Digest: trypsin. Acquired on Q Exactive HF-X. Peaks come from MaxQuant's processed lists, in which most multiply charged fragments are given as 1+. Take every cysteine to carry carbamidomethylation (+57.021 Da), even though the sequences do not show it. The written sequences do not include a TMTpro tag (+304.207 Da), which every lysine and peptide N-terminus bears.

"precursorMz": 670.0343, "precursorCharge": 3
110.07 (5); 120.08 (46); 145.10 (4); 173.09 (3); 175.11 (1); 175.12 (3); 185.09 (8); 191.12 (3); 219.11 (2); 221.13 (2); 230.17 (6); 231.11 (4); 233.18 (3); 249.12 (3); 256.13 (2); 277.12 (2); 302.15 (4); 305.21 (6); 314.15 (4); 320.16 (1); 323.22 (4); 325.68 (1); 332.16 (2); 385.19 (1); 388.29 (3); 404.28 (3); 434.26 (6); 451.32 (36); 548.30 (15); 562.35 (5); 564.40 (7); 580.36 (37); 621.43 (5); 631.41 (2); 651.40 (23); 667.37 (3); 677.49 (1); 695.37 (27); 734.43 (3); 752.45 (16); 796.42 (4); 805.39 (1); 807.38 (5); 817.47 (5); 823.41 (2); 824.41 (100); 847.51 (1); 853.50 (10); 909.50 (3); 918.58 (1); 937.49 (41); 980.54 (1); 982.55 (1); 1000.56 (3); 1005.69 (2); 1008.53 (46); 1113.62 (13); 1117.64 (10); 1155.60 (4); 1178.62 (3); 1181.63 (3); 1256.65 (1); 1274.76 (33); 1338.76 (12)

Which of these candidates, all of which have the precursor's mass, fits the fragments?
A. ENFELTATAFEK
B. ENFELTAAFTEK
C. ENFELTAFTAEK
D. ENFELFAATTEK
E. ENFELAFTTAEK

Answer: E
Match counts for b and y ions: 7 for A, 7 for B, 10 for C, 9 for D and 14 for E.

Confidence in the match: 99%
What each peak is: 120.08 Imm-F, 145.10 TA-CO internal, 173.09 TA internal, 191.12 AF-CO internal, 219.11 AF internal, 221.13 FT-CO internal, 231.11 FT-H2O internal, 249.12 FT internal, 277.12 FE internal, 302.15 AFT-H2O internal, 305.21 whole tag, 320.16 AFT internal, 434.26 b1, 451.32 y1, 548.30 b2, 562.35 y2-H2O, 580.36 y2, 651.40 y3, 667.37 a3, 695.37 b3, 734.43 y4-H2O, 752.45 y4, 796.42 a4, 807.38 b4-NH3, 824.41 b4, 853.50 y5, 909.50 a5, 937.49 b5, 980.54 a6, 982.55 y6-H2O, 1000.56 y6, 1008.53 b6, 1155.60 b7, 1256.65 b8